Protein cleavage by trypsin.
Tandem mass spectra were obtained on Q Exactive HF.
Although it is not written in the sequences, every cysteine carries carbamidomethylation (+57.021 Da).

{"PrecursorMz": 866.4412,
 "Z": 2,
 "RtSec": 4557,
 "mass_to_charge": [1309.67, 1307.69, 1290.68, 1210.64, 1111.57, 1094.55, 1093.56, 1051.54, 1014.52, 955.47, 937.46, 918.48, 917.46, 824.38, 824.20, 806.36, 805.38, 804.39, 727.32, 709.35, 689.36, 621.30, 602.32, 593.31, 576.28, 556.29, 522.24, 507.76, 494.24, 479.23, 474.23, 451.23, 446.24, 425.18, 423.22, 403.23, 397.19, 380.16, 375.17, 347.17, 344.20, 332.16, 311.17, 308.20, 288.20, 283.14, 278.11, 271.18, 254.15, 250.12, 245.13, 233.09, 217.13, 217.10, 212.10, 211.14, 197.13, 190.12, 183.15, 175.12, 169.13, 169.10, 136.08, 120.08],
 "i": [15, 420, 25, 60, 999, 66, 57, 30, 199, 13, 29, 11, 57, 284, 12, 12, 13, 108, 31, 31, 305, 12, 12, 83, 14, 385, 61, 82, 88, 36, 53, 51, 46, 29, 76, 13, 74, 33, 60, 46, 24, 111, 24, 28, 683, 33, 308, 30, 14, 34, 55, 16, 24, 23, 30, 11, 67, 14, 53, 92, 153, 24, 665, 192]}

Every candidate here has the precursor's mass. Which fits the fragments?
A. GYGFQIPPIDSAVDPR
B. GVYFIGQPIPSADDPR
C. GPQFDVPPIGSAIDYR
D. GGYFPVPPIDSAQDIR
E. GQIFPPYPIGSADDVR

Candidate D. Matched b and y ions per candidate: 4 for A, 1 for B, 2 for C, 17 for D and 2 for E.

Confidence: 99%
Peak annotations:
120.08	imm(F)
136.08	imm(Y)
169.13	int PV-CO
175.12	y1
183.15	int PI-CO
197.13	int PV
211.14	int PI
217.13	int FP-CO
245.13	int FP
250.12	a3
271.18	y2-NH3
278.11	b3
288.20	y2
308.20	int PPI
344.20	int FPV
397.19	a4
403.23	y3
423.22	int PPID
425.18	b4
494.24	a5
507.76	y9++
522.24	b5
556.29	y10++
593.31	a6
602.32	y5
621.30	b6
689.36	y6
804.39	y7
917.46	y8
1014.52	y9
1093.56	y10-H2O
1094.55	y10-NH3
1111.57	y10
1210.64	y11
1290.68	y12-NH3
1307.69	y12